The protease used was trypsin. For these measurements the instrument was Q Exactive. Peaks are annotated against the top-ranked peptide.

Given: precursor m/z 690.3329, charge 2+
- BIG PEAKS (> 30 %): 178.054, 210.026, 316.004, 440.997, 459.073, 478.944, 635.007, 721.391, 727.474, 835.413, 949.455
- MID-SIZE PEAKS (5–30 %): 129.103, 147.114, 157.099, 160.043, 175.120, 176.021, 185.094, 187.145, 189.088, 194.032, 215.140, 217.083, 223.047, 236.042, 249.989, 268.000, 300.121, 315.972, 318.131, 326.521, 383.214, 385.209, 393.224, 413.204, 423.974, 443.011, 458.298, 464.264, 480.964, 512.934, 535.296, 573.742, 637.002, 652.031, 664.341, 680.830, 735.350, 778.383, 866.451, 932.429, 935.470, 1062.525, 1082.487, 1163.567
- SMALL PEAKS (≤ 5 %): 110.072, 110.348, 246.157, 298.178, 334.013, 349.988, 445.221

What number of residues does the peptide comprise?
Peptide length = 13 residues.

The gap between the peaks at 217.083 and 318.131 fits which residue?
The spacing of 101.048 matches threonine (T), whose residue mass is 101.048.

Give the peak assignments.
y1 +R at 175.120, y2 +A at 246.157, y3 +F at 393.224, y4 +A at 464.264, y5 +A at 535.296, y6 +E at 664.341, y7 +N at 778.383, y8 +G at 835.413, y9 +N at 949.455, y10 +I at 1062.525, y11 +T at 1163.567, b2 +SE at 217.083, b3 +T at 318.131, y9-NH3 at 932.429, b3-H2O at 300.121, b4-H2O at 413.204, a2 at 189.088

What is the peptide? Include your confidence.
- SETINGNEAAFAR (99%)

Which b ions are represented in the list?
b2 and b3.

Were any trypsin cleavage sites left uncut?
It has none.

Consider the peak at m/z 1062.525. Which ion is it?
m/z 1062.525 = y10; the last 10 residues (INGNEAAFAR), charge 1+.

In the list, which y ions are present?
y1, y2, y3, y4, y5, y6, y7, y8, y9, y10 and y11.